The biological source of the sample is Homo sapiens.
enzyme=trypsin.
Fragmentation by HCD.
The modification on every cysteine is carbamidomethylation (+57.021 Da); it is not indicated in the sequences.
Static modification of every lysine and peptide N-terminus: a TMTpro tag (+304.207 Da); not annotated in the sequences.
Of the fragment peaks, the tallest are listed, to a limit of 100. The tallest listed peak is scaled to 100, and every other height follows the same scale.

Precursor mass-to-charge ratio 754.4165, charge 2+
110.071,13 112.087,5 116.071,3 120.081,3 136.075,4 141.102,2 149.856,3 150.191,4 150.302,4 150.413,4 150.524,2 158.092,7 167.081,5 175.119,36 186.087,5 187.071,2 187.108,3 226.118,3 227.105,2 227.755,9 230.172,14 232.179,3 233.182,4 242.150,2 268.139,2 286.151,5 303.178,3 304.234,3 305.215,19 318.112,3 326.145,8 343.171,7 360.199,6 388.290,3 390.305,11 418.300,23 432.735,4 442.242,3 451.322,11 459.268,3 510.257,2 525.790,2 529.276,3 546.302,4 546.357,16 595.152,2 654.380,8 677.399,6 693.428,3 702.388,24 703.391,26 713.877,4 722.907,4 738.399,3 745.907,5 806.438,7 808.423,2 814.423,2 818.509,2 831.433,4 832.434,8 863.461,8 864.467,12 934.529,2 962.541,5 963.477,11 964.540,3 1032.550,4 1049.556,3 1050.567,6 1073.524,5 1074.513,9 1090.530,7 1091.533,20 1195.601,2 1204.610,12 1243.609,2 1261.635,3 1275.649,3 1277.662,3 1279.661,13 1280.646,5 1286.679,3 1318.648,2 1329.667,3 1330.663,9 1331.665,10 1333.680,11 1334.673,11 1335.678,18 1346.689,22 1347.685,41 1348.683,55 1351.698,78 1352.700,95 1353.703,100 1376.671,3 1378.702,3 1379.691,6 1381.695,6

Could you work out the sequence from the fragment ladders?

The precursor at m/z 754.4165 with charge 2+ has a neutral mass of 1506.818 Da.

The y series is read from the C-terminus and starts from water plus a proton (19.018):
y1 175.119: +156.101 = R
y2 303.178: +128.059 = Q
y3 360.199: +57.021 = G
y4 459.268: +99.069 = V
y5 546.302: +87.034 = S
y(n) 702.388: +156.086 = maybe R, or G + V; order not shown
y(n) 831.433: +129.045 = E
y(n) 1090.530: +259.097 = maybe C(+57.02) + V, or M + Q; order not shown
Spacing between the final y ion and MH+: 417.30 = L/I with the terminal +304.21

Start at 1.007 (a proton) and follow the b series from the N-terminus:
b1 418.300: +417.293 = L/I with the terminal +304.21
b2 546.357: +128.057 = Q
b3 677.399: +131.042 = M
b4 806.438: +129.039 = E
b5 863.461: +57.023 = G
b6 962.541: +99.080 = V
b7 1049.556: +87.015 = S

Assigned peptide LQMEGVSVGQR, theoretical mass 1506.815 Da. The mass differences alone cannot distinguish L from I.

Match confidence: 99%
Fragment ions: [(112.087, "immonium R-NH3"), (158.092, "y1-NH3"), (175.119, "y1"), (286.151, "y2-NH3"), (303.178, "y2"), (305.215, "whole tag"), (318.112, "MEG internal"), (343.171, "y3-NH3"), (360.199, "y3"), (390.305, "a1"), (418.300, "b1"), (442.242, "y4-NH3"), (459.268, "y4"), (529.276, "y5-NH3"), (546.302, "y5"), (546.357, "b2"), (677.399, "b3"), (702.388, "y7"), (745.907, "p-NH3++"), (806.438, "b4"), (831.433, "y8"), (863.461, "b5"), (934.529, "a6"), (962.541, "b6"), (1049.556, "b7"), (1090.530, "y10")]